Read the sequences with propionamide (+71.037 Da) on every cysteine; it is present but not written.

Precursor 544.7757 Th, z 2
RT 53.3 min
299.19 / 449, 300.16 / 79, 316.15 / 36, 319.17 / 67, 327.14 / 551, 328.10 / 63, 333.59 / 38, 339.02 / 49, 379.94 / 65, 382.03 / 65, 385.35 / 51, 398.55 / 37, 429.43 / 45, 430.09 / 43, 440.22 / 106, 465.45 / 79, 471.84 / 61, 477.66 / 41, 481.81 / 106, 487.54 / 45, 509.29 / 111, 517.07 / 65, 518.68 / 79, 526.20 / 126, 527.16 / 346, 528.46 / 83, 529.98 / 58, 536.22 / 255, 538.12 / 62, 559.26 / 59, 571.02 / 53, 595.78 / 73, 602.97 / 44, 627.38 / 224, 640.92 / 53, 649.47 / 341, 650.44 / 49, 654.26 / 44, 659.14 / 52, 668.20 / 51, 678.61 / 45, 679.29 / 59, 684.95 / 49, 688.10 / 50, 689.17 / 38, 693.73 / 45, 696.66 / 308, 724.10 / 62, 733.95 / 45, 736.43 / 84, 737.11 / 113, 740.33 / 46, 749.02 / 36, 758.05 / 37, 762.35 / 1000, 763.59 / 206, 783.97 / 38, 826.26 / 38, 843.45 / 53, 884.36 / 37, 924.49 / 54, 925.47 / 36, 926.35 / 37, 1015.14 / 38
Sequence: YYLMNSAVK, almost certain, 99%
Modified residues: none | Calculated monoisotopic mass: 1087.5372 Da | Precursor error: -0.3 ppm | Intensity explained: 39% | Cleavages seen: 3 of 8 | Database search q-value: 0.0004 | Organism: Eubacterium maltosivorans | Neutral mass: 1087.537 Da | Order not fixed by the main ion series: M4-A7, V8-K9
Labelled peaks: 299.19 is a2; 327.14 is b2; 440.22 is b3; 649.47 is y6; 650.44 is y6 M+1; 668.20 is b5-NH3; 762.35 is y7; 826.26 is b7-NH3; 843.45 is b7; 924.49 is b8-H2O

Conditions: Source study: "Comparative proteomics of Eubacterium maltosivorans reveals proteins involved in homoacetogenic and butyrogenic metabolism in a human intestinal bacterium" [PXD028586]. The sample analysed here came from Eubacterium maltosivorans. Eubacterium maltosivorans, a human intestinal acetogen, was grown on lactate plus acetate, on H2/CO2, or on glucose to find proteins involved in lactate use and in the Wood-Ljungdahl pathway. Cell proteomes from each growth condition (three biological replicates each) were compared. The sample: material: cells; time: late exponential phase. The protease used was trypsin. Spectra were acquired by CID fragmentation; the instrument was LTQ Orbitrap. The fragment scans are low resolution (about ±0.5 m/z).